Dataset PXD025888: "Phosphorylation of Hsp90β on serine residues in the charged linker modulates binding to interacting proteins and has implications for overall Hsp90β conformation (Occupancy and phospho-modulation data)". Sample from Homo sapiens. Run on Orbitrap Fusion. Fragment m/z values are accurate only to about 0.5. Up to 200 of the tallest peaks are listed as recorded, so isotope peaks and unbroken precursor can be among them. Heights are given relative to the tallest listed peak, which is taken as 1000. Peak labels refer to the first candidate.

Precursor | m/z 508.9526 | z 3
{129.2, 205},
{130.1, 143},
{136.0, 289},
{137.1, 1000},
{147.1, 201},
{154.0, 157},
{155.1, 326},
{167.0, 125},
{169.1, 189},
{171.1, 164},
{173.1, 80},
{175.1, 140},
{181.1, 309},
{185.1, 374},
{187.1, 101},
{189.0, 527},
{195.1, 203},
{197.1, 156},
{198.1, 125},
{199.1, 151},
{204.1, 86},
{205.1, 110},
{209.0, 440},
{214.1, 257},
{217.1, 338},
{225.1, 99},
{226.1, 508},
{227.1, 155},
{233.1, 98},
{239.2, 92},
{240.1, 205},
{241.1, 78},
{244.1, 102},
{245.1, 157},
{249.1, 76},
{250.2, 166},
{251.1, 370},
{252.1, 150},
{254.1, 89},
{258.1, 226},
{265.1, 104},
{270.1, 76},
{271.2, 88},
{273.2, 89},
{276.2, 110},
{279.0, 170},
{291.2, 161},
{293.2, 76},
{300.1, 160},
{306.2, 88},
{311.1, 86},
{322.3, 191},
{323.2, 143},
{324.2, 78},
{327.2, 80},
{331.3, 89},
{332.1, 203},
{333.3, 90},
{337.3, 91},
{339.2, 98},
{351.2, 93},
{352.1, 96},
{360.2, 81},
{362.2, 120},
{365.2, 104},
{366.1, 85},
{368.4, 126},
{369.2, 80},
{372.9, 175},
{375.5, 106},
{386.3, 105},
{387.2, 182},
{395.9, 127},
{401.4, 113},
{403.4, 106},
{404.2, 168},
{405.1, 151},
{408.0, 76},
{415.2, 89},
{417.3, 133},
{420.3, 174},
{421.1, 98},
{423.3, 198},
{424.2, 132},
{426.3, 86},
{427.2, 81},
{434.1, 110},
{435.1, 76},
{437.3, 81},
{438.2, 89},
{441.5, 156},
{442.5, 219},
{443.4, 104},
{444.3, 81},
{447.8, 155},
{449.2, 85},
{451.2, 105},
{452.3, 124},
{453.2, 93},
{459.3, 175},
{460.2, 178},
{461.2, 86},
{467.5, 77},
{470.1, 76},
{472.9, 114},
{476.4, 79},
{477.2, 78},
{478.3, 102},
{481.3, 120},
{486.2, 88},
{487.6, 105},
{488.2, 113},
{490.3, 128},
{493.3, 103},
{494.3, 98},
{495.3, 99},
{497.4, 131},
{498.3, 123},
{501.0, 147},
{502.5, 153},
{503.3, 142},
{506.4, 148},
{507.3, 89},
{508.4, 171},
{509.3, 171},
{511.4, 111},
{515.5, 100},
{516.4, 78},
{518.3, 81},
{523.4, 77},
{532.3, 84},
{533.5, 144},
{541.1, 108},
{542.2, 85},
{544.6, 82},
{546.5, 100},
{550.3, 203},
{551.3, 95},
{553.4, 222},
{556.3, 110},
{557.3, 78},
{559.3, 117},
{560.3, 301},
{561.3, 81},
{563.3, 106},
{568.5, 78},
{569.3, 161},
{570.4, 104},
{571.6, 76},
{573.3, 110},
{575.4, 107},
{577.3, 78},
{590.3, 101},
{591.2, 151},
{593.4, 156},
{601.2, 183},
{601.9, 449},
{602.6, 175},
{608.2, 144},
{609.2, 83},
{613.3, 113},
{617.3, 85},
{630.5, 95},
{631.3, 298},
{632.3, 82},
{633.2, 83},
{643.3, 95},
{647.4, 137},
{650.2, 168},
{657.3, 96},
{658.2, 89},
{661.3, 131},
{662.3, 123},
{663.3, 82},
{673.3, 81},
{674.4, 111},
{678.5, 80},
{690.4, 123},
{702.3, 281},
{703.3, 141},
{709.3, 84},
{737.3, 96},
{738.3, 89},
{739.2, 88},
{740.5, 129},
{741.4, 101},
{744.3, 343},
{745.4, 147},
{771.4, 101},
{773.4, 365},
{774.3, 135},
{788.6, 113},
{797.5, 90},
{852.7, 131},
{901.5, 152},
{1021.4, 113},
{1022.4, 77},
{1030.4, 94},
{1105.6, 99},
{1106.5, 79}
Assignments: -
Call: unassigned